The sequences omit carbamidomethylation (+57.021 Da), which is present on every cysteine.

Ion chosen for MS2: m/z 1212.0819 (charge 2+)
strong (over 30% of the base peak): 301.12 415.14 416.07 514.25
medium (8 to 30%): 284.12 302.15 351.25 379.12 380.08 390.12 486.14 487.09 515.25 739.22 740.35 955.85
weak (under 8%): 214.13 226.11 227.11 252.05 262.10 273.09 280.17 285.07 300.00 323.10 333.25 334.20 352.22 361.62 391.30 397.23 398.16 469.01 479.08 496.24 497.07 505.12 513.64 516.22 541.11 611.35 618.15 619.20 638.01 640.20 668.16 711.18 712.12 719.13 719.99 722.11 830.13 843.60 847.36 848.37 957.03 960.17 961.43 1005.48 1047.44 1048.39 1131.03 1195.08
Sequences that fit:
1) YHNVPGAPEFTYSIQTIDQSR, probability 99%
PTMs: none
Formula: C108H159N29O35
Mass error: -2.5 ppm
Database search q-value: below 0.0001
Source protein: NADH dehydrogenase-like protein YutJ (yutJ, O32117)
Location: 109-129
Precursor neutral mass: 2422.149 Da
What each peak is:
262.10  y2
390.12  y3
505.12  y4
618.15  y5
847.36  y7
1047.44  y9
955.85  y17^2+
301.12  b2
415.14  b3
514.25  b4
668.16  b6
739.22  b7
397.23  b3-H2O
496.24  b4-H2O
273.09  a2
486.14  a4
640.20  a6
391.30  y3 13C
416.07  b3 13C
515.25  b4 13C
740.35  b7 13C

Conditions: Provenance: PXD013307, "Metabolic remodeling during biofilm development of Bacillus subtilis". Derived from Bacillus subtilis subsp. subtilis NCIB 3610 = ATCC 6051 = DSM 10. Conditions of this sample: strain: NCIB 3610; material: pellicle biofilm cells; time: 32 h. Digested with trypsin. The technique used to fragment the peptides was HCD. Fragment tolerance: 0.5 m/z.